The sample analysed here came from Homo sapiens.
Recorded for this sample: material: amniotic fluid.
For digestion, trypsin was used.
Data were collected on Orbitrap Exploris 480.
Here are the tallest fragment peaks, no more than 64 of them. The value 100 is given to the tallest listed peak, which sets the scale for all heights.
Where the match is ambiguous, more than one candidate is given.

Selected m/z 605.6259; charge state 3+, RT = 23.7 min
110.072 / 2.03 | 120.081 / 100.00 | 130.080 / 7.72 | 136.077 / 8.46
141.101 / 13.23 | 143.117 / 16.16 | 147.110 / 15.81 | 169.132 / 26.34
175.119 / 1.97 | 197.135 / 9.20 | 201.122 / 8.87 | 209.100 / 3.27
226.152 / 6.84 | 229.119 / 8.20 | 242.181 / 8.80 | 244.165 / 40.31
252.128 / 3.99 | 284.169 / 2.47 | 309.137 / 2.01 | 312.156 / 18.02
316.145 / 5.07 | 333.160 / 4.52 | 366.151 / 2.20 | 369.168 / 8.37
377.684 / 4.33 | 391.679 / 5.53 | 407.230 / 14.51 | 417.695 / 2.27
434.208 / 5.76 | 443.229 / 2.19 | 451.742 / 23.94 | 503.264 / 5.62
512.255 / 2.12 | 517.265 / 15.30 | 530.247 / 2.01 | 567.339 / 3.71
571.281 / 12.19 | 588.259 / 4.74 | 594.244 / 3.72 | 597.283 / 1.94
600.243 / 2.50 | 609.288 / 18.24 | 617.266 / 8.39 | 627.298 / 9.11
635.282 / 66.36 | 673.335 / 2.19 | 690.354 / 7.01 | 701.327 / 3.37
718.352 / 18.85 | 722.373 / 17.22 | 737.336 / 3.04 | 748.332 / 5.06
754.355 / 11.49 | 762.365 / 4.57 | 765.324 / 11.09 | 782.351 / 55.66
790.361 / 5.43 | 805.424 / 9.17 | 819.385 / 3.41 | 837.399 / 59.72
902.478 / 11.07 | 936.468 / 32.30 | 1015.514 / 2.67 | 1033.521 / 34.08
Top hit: (+57.02)-KM(+15.99)TSNFPVDLSDYPK, leaning; or K(+57.02)M(+15.99)TSNFPVDLSDYPK, doubtful
The peaks do not settle the modification site.
Protein match: Apolipoprotein B-100 (APOB, P04114)
Residues: 1188-1202
Protein's organism: Homo sapiens
Marked peaks for the first candidate: 244.165 [y2] | 407.230 [y3] | 609.288 [y5] | 722.373 [y6] | 837.399 [y7] | 936.468 [y8] | 1033.521 [y9] | 517.265 [y9++] | 333.160 [b2] | 434.208 [b3] | 635.282 [b5] | 782.351 [b6] | 391.679 [b6++] | 819.385 [y7-H2O] | 1015.514 [y9-H2O] | 571.281 [b5-CH4SO] | 617.266 [b5-H2O] | 309.137 [b5-H2O++] | 718.352 [b6-CH4SO] | 765.324 [b6-NH3] | 754.355 [a6] | 201.122 [internal LS] | 229.119 [internal DL] | 312.156 [internal PVD] | 627.298 [internal PVDLSD] | 120.081 [imm F] | 136.077 [imm Y]